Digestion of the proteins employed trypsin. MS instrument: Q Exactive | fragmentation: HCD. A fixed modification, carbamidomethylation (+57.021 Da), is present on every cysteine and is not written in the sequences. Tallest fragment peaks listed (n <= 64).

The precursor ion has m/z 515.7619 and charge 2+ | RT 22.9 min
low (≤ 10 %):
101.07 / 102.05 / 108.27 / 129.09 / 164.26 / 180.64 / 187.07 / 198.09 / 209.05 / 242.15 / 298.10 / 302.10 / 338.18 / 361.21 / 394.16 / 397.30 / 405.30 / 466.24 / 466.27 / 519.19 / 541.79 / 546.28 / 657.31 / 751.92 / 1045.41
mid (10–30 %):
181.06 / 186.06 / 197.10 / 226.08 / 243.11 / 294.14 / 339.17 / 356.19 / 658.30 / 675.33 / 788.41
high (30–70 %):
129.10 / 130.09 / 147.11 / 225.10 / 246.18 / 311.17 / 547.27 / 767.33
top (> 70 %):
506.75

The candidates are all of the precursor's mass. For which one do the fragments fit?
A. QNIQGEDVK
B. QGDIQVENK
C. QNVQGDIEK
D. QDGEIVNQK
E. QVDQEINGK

A, i.e. QNIQGEDVK. Looking at matched b and y ions, we get 8 for A, 1 for B, 3 for C, 1 for D and 1 for E.

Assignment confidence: near certain, 99%
Fragment ions: 101.07 -> a1, 102.05 -> Imm-E, 129.10 -> y1-H2O, 130.09 -> y1-NH3, 147.11 -> y1, 187.07 -> internal-GE, 225.10 -> b2-H2O, 226.08 -> b2-NH3, 242.15 -> internal-IQ, 243.11 -> b2, 246.18 -> y2, 302.10 -> internal-GED, 338.18 -> b3-H2O, 339.17 -> b3-NH3, 356.19 -> b3, 361.21 -> y3, 466.24 -> b4-H2O, 506.75 -> prec-H2O^2, 547.27 -> y5, 657.31 -> y6-H2O, 658.30 -> y6-NH3, 675.33 -> y6, 767.33 -> b7-H2O, 788.41 -> y7